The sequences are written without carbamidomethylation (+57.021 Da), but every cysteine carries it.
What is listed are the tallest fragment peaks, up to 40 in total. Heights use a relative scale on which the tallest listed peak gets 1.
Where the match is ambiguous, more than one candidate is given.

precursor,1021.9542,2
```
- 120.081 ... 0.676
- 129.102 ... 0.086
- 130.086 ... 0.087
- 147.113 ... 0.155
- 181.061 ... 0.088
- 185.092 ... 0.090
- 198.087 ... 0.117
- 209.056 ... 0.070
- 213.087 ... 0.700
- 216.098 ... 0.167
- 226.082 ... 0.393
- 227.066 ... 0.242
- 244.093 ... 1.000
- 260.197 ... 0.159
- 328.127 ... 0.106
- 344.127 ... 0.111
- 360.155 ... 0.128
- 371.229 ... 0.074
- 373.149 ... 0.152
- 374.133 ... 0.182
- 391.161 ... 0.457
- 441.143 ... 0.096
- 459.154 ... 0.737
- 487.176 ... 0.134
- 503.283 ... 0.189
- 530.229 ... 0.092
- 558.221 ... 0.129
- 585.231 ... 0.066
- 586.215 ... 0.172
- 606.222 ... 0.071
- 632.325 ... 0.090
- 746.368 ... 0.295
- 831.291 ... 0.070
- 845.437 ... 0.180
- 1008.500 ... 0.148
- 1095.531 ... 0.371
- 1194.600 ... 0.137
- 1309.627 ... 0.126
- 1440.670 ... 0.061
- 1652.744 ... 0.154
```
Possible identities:
1. QDFPDMDVSYVNENEIK, 0.99
Mods: none
Molecular formula: C88H131N21O33S
Theoretical neutral mass: 2041.8939 Da
Cleavages seen: 13 of 16
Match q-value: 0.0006
Taxon: Spodoptera frugiperda
Observed mass: 2041.894 Da
Assigned peaks: 120.081: Imm-F, 129.102: y1-H2O, 130.086: y1-NH3, 147.113: y1, 185.092: internal PD-CO, 213.087: internal PD, 216.098: a2, 226.082: b2-H2O, 227.066: b2-NH3, 244.093: b2, 260.197: y2, 344.127: internal PDM, 360.155: internal DFP, 371.229: y3-H2O, 373.149: b3-H2O, 374.133: b3-NH3, 391.161: b3, 459.154: internal PDMD, 487.176: internal NENE, 503.283: y4, 558.221: internal PDMDV, 585.231: b5-H2O, 586.215: b5-NH3, 632.325: y5, 746.368: y6, 831.291: b7-H2O, 845.437: y7, 1008.500: y8, 1095.531: y9, 1194.600: y10, 1309.627: y11, 1440.670: y12, 1652.744: y14

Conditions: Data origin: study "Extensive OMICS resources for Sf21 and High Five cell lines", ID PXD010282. Species in the dataset: Spodoptera frugiperda and Trichoplusia ni. Recorded for this sample: strain: Sf21; material: cells; extract: tryptic peptides, high pH reversed-phase prefractionated; method: MaxQuant Andromeda peak list, HCD FTMS. The peptides result from digestion with trypsin. Processing: isotope clusters collapsed and converted to charge 1; other peaks left as measured.